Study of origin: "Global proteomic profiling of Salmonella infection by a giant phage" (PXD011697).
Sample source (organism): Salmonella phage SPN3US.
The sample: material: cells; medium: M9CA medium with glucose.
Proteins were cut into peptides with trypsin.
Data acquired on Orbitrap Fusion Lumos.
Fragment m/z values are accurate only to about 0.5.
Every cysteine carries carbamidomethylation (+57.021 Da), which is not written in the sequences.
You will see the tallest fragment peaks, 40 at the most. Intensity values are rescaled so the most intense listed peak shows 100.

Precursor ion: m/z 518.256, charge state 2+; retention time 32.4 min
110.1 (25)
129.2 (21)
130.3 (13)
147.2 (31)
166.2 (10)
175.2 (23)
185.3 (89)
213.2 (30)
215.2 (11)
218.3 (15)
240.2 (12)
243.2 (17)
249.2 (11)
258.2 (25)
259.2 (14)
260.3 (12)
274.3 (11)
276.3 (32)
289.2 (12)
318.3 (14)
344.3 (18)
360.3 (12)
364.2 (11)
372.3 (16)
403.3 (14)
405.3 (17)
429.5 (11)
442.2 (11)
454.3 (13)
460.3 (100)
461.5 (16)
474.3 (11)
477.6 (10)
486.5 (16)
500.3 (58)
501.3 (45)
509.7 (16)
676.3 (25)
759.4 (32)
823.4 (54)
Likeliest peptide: LVM(+15.99)TDPSEK
Chance of being right: 99%
Close rivals: nothing close
Monoisotopic mass: 1034.4954 Da | Bond coverage: 5 of 8 | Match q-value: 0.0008 | Precursor neutral mass: 1034.497 Da | Stretches of unproven order: L1-V2, T4-D5, P6-S7
Peak annotations:
y1-H2O	129.2
y1	147.2
a2	185.3
b2	213.2
y2-H2O	258.2
y2	276.3
b3	360.3
y4	460.3
y4 iso1	461.5
y6	676.3
y7	823.4